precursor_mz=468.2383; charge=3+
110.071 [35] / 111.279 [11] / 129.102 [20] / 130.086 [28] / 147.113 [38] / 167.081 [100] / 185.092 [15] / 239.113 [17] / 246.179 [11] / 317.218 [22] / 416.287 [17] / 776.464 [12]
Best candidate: EMQTHSSSVVAVK
Conf.: good, 90%
Competing matches: n/a
Modified residues: none
Chemical formula: C58H99N17O21S
Monoisotopic mass: 1401.6922 Da
Precursor mass error: +0.6 ppm
Intensity explained: 61%
Bonds covered: 5 of 12
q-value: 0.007
Precursor neutral mass: 1401.693 Da
Residues whose order the peaks leave open: E1-H5, S6-V9
Peaks accounted for: y1 = 147.113, y2 = 246.179, y3 = 317.218, y4 = 416.287, y8 = 776.464, y1-H2O = 129.102, y1-NH3 = 130.086, int(TH) = 239.113, imm H = 110.071

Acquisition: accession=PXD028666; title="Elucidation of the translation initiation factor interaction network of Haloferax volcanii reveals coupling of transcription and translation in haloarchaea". The sample originates from Haloferax volcanii. Recorded for this sample: material: cytoplasmic extract, nickel affinity eluate; extract: His6-tag co-affinity isolation, tryptic digest. Digestion protease: trypsin. Spectra from LTQ Orbitrap Velos, fragmentation method HCD.